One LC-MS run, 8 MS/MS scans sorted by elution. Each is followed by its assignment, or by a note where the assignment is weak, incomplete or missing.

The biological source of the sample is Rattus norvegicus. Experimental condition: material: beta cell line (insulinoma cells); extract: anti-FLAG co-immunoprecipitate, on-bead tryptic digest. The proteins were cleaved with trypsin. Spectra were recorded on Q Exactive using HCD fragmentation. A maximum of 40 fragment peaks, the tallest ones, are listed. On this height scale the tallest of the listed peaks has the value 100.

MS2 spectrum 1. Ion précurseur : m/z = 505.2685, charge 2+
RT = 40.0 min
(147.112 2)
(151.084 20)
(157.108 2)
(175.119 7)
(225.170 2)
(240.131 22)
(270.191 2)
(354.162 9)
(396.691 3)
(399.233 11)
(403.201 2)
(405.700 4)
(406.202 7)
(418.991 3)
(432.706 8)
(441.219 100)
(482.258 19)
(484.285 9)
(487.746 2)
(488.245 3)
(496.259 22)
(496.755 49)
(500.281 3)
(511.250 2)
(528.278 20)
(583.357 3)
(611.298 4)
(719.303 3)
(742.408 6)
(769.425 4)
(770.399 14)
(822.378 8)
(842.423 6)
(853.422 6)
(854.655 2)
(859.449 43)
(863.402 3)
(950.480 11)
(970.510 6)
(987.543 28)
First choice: RLEELEAK plus a sodium ion in place of a proton (+21.982 Da), site not determined
Confidence in the match: strong
Other candidates: none
Peak assignments: y1 +K = 147.112 | y4 +LE(na)A = 482.258 | y5 +E = 611.298 | y7 +LE = 853.422 | b2 +RL = 270.191 | b3 +E = 399.233 | b4 +E = 528.278 | b6^2 +LE(na) = 396.691 | b4-NH3 = 511.250 | a4 = 500.281 | prec-H2O^2 = 496.259 | prec-NH3^2 = 496.755

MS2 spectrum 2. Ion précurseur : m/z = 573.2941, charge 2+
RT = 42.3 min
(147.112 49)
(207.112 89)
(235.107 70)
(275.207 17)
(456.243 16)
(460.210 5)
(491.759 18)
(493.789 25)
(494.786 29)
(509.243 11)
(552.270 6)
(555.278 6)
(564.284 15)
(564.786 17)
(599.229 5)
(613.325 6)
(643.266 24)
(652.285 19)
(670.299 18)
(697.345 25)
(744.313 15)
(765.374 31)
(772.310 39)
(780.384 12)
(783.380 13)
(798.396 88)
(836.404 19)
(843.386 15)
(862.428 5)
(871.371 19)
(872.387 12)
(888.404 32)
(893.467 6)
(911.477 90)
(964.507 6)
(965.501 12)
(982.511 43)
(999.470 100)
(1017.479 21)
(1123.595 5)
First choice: YALTGDEVKK with a sodium ion in place of a proton (+21.982 Da); the site is not settled
Confidence in the match: strong
Other candidates: none
Peak assignments: y1 +K = 147.112 | y2 +K = 275.207 | y6 = 697.345 | y7 +T = 798.396 | y8 +L = 911.477 | y8^2 = 456.243 | y9 +A = 982.511 | y9^2 = 491.759 | b2 +YA = 235.107 | b6 = 643.266 | b7 +E = 772.310 | b8 +V = 871.371 | b9 +K = 999.470 | y7-H2O = 780.384 | y8-H2O = 893.467 | y9-H2O = 964.507 | a2 = 207.112 | a7 = 744.313 | a8 = 843.386 | prec-H2O^2 = 564.284 | prec-H2O^2 13C = 564.786

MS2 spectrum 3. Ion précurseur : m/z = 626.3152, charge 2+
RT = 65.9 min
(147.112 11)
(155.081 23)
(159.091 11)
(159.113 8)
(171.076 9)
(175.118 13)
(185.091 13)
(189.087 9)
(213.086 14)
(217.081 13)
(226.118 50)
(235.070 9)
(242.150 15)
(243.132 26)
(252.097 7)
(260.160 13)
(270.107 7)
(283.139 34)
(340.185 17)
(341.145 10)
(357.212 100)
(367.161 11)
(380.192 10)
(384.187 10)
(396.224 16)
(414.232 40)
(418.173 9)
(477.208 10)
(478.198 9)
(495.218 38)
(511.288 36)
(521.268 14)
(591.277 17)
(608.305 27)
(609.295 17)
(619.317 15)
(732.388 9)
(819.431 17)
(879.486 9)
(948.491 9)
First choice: SSQESIVCELR selected as M+1
Confidence in the match: weak
Other candidates: DKFEAMQRAR (very weak)
More than one sequence is compatible with the scan.
Peak assignments (first sequence): y1 +R = 175.118 | y5 = 619.317 | y7 +SI = 819.431 | y8 +E = 948.491

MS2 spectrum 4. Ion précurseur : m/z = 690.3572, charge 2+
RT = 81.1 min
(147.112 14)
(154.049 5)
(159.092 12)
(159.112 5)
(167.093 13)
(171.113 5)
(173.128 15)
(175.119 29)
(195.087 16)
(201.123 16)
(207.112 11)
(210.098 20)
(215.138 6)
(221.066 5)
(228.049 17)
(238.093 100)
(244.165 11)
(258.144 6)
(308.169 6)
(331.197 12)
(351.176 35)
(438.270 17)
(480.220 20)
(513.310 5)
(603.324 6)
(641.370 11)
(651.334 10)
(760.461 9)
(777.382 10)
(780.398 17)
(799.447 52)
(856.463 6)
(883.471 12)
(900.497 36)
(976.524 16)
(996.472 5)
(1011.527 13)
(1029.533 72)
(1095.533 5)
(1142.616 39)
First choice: (carb)-GHLETPVWIER
Confidence in the match: strong
Other candidates: none
Peak assignments: y1 +R = 175.119 | y4 +WIE = 603.324 | y6 +PV = 799.447 | y7 +T = 900.497 | y8 +E = 1029.533 | y9 +L = 1142.616 | b2 +(carb)-GH = 238.093 | b3 +L = 351.176 | b4 +E = 480.220 | b7 +TPV = 777.382 | y7-NH3 = 883.471 | y8-H2O = 1011.527 | a2 = 210.098 | imm. W = 159.092

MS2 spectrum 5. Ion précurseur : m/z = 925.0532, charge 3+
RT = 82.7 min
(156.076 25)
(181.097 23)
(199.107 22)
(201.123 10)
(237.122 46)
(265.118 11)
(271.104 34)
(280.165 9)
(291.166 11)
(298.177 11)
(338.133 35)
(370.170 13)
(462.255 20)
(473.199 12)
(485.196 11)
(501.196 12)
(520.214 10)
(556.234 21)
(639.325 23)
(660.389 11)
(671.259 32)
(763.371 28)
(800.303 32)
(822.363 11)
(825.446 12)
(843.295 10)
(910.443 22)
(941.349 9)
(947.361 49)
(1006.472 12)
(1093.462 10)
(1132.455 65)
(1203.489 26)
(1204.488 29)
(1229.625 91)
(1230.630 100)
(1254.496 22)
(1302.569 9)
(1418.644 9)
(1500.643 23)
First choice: TYEDGM(ox)EVETTPTVAGQFEDADVDH selected as M+1
Confidence in the match: very strong
Other candidates: none
Peak assignments: y1 +H = 156.076 | y2 +D = 271.104 | y3 +V = 370.170 | y4 +D = 485.196 | y5 +A = 556.234 | y6 +D = 671.259 | y7 +E = 800.303 | y8 +F = 947.361 | y10 +GQ = 1132.455 | y11 +A = 1203.489 | y12 +V = 1302.569 | y14 +PT = 1500.643 | b2 +TY = 265.118 | b8 = 941.349 | b11-H2O = 1254.496 | a2 = 237.122 | int. TP-H2O = 181.097 | int. TP = 199.107 | int. TV = 201.123 | int. PTV-H2O = 280.165 | int. PTV = 298.177 | y11 13C = 1204.488

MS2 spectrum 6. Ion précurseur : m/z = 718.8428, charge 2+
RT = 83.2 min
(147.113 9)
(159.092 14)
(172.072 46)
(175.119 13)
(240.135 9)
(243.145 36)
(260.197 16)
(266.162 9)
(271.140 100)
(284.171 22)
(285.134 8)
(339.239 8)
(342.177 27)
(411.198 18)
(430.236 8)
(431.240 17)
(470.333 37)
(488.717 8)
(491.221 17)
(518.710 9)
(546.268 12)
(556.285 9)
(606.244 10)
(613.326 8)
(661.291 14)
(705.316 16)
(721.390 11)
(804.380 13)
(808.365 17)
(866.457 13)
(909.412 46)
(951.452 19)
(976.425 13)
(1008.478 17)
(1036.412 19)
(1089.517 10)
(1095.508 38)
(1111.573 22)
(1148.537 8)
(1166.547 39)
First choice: (carb)-GAVASVTFDDFHK
Confidence in the match: strong
Other candidates: none
Peak assignments: y1 +K = 147.113 | y2 +H = 284.171 | y3 +F = 431.240 | y4 +D = 546.268 | y5 +D = 661.291 | y6 +F = 808.365 | y7 +T = 909.412 | y8 +V = 1008.478 | y9 +S = 1095.508 | y10 +A = 1166.547 | b2 +(carb)-GA = 172.072 | b3 +V = 271.140 | b4 +A = 342.177 | y2-H2O = 266.162 | y10-H2O = 1148.537 | b5-H2O = 411.198 | a3 = 243.145 | int. FH = 285.134

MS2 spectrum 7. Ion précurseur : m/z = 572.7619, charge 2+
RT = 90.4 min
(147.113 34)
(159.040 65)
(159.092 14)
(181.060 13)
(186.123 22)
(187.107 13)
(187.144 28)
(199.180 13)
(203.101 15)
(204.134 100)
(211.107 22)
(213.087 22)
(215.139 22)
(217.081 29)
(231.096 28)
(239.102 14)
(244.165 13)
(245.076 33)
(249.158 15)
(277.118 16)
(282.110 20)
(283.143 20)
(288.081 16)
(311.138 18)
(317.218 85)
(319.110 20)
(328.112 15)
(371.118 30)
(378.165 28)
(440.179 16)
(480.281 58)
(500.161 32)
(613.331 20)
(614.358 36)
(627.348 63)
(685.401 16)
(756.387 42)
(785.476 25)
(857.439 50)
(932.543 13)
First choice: (carb)-DETEFYLGK
Confidence in the match: strong
Other candidates: none
Peak assignments: y1 +K = 147.113 | y2 +G = 204.134 | y3 +L = 317.218 | y4 +Y = 480.281 | y5 +F = 627.348 | y6 +E = 756.387 | y7 +T = 857.439 | b1 +(carb)-D = 159.040 | b2 +E = 288.081 | y2-H2O = 186.123 | y2-NH3 = 187.107 | b3-H2O = 371.118 | b4-H2O = 500.161 | int. ET-CO = 203.101 | int. ET-H2O = 213.087 | int. ET = 231.096 | int. EF = 277.118 | int. FY-CO = 283.143 | int. FY = 311.138 | int. TEF = 378.165 | int. EFY = 440.179

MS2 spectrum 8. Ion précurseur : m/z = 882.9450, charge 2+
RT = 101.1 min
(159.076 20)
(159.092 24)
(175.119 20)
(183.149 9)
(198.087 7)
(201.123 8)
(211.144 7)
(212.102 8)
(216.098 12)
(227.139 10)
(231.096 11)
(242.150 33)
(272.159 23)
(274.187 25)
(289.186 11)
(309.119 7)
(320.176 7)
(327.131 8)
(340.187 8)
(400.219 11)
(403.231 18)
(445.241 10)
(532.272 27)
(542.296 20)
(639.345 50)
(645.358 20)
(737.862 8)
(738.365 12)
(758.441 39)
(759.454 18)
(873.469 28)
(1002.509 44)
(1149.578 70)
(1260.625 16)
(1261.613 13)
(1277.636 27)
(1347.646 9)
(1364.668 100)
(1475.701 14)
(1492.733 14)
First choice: SALQSQFEDLLEEVR selected as M+1
Confidence in the match: very strong
Other candidates: none
Peak assignments: y1 +R = 175.119 | y2 +V = 274.187 | y3 +E = 403.231 | y4 +E = 532.272 | y5 +L = 645.358 | y6 +L = 758.441 | y7 +D = 873.469 | y8 +E = 1002.509 | y9 +F = 1149.578 | y10 +Q = 1277.636 | y11 +S = 1364.668 | y12 +Q = 1492.733 | b2 +SA = 159.076 | b3 +L = 272.159 | b4 +Q = 400.219 | y11-NH3 = 1347.646 | y12-NH3 = 1475.701 | y12-H2O^2 = 737.862 | int. QS-H2O = 198.087 | int. QS = 216.098 | int. LQ = 242.150 | y12-H2O^2 13C = 738.365